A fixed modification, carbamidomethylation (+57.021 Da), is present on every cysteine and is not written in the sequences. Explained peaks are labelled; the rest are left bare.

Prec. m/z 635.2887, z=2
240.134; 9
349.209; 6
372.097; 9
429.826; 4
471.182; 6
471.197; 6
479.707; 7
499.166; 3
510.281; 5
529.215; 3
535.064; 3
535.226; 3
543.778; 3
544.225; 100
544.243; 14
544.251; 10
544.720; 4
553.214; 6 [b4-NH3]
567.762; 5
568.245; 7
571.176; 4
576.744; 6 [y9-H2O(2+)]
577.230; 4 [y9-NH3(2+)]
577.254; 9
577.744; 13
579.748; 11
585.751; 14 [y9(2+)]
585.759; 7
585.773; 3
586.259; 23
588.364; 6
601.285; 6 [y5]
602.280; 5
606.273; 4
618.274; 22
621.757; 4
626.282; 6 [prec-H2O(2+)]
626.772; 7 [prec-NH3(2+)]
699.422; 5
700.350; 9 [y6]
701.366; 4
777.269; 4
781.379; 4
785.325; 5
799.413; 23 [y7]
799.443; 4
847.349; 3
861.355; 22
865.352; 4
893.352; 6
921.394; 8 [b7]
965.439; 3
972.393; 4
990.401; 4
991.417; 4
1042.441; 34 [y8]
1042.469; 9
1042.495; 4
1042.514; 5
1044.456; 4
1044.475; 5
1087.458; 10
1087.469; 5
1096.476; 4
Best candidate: VQY[Phospho]VVDHAMK
Confidence: confident, 99%
Alternatives: -
Mods: phosphorylation on Y3
Elemental formula: C53H85N14O18PS
Calculated monoisotopic mass: 1268.5625 Da
Error: +0.3 ppm
Matched intensity: 22%
Backbone bonds with an ion: 6 of 9
Species: Homo sapiens
Residues the ladder does not order: D6-H7, A8-K10

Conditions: The biological material was derived from Homo sapiens. The sample: strain: HEK293T; material: cell lysate; extract: TiO2 phosphopeptide enrichment. Proteins were subjected to digestion with trypsin.